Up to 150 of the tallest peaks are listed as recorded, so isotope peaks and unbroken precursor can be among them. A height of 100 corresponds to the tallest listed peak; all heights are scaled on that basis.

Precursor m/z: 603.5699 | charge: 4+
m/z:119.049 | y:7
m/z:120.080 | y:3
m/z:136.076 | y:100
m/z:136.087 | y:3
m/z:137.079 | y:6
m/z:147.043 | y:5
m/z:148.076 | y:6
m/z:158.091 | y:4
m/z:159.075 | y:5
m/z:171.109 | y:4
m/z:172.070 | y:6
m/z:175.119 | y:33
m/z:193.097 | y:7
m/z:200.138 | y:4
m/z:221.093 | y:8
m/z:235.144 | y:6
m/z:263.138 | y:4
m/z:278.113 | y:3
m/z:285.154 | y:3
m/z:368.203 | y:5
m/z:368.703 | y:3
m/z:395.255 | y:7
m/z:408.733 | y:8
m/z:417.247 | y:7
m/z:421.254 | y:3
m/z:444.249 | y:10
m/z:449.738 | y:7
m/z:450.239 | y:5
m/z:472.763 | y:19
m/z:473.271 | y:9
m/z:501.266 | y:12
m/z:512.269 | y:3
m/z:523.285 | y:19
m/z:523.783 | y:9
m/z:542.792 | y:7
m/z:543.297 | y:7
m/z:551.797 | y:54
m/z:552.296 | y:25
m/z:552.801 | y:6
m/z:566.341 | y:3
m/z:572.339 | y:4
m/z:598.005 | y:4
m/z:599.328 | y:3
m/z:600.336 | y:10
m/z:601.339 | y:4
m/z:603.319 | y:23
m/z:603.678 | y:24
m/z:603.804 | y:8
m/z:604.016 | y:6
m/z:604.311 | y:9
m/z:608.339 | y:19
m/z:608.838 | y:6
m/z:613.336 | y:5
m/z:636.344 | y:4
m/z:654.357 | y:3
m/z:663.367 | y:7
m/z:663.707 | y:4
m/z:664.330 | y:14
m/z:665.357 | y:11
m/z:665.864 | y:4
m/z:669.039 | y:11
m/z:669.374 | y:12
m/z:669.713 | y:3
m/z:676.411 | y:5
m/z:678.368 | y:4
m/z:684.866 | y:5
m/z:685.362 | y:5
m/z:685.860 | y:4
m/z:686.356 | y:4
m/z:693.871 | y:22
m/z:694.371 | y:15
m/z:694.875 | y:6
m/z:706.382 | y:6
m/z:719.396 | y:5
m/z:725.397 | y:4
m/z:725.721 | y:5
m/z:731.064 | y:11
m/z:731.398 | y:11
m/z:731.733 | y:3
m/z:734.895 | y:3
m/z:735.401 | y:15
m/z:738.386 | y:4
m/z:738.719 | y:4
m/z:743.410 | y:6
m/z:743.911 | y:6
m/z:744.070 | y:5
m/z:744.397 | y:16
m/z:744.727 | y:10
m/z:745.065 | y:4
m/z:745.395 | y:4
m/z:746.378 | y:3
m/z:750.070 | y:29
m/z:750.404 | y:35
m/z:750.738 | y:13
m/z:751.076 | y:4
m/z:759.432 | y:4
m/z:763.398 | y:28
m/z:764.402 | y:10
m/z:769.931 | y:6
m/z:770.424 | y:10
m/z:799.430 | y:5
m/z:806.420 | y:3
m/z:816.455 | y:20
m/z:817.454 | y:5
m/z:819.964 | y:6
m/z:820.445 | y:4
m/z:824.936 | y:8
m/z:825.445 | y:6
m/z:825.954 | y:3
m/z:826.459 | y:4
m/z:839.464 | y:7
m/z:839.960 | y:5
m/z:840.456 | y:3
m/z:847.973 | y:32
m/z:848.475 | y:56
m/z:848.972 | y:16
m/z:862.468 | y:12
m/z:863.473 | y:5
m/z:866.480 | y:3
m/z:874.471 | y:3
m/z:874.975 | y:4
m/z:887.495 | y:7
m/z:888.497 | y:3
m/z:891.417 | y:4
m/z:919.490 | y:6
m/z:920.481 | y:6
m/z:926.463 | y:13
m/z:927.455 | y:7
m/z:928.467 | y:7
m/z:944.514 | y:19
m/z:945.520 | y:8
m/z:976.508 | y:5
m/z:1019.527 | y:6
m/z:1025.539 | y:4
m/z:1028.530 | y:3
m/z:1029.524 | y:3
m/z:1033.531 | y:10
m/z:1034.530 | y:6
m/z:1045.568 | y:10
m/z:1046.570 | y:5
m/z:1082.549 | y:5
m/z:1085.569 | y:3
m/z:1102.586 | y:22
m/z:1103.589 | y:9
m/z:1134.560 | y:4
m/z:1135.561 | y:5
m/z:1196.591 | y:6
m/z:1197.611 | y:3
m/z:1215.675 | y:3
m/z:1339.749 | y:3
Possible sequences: {"YGGETK[Dimethyl]VYVGNLGTGAGK[Dimethyl]GELER": "85%"}
Chemical formula: C106H171N29O35; Monoisotopic mass: 2410.2492 Da; Precursor error: +0.5 ppm; Source protein: Isoform 3 of Serine/arginine-rich splicing factor 7 (Srsf7, Q8BL97-3); Protein positions: 7-29; Protein's organism: Mus musculus; Neutral mass: 2410.250 Da; Stretches of unproven order: T5-K6, K18-E20, L21-E22
Peak assignments: 175.119 y1, 417.247 y3, 759.432 y6, 816.455 y7, 408.733 y7++, 887.495 y8, 444.249 y8++, 944.514 y9, 472.763 y9++, 1045.568 y10, 523.285 y10++, 1102.586 y11, 551.797 y11++, 368.203 y11+++, 1215.675 y12, 608.339 y12++, 665.357 y13++, 693.871 y14++, 743.410 y15++, 824.936 y16++, 874.471 y17++, 669.039 y19+++, 731.064 y21+++, 750.070 y22+++, 221.093 b2, 278.113 b3, 664.330 b6, 763.398 b7, 926.463 b8, 1025.539 b9, 1082.549 b10, 1196.591 b11, 746.378 b22+++, 158.091 y1-NH3, 799.430 y7-NH3, 1028.530 y10-NH3, 1085.569 y11-NH3, 542.792 y11-H2O++, 599.328 y12-H2O++, 684.866 y14-H2O++, 685.362 y14-NH3++, 734.895 y15-NH3++, 193.097 a2, 735.401 a7, 159.075 internal GT, 172.070 internal GN, 235.144 internal VY-CO, 263.138 internal VY, 285.154 internal GNL, 136.076 immonium Y, 137.079 immonium Y isotope, 523.783 y10++ isotope, 543.297 y11-H2O++ isotope, 552.296 y11++ isotope, 552.801 y11++ 2nd isotope, 608.838 y12++ isotope, 665.864 y13++ isotope, 669.374 y19+++ isotope, 669.713 y19+++ 2nd isotope, 685.860 y14-NH3++ isotope, 694.371 y14++ isotope, 694.875 y14++ 2nd isotope, 731.398 y21+++ isotope, 731.733 y21+++ 2nd isotope, 743.911 y15++ isotope, 750.404 y22+++ isotope, 750.738 y22+++ 2nd isotope, 751.076 y22+++ 3rd isotope, 764.402 b7 isotope, 817.454 y7 isotope, 825.445 y16++ isotope, 874.975 y17++ isotope, 888.497 y8 isotope, 945.520 y9 isotope, 1046.570 y10 isotope, 1103.589 y11 isotope

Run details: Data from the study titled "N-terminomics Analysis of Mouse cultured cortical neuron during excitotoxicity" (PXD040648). Sampled organism(s): Mus musculus. Conditions of this sample: strain: C57BL/6; material: primary cortical neurons (embryonic, 7 days in vitro); medium: neurobasal medium with B27; extract: N-terminal peptide enrichment (TAILS); fraction: fraction 2. Proteins were cut into peptides with trypsin. MS2 spectra: HCD, acquired on LTQ Orbitrap.